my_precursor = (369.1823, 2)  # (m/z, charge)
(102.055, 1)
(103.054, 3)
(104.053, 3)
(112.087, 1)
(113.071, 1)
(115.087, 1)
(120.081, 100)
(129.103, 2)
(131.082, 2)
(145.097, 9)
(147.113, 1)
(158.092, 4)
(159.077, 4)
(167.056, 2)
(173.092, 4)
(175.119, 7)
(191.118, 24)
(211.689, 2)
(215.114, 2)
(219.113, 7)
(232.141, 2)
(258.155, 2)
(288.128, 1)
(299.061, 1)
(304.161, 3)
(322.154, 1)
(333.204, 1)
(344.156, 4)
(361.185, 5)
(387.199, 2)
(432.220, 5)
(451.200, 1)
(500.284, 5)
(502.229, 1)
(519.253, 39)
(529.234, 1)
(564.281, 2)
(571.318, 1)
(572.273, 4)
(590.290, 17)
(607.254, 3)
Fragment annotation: none made
Peptide call: no peptide assigned
Precursor neutral mass: 736.350 Da

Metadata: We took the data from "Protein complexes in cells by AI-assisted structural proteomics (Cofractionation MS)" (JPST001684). The specimen is from Bacillus subtilis subsp. subtilis str. 168. Sample details: strain: 168. The peptides result from digestion with trypsin. Mass spectrometer: Q Exactive.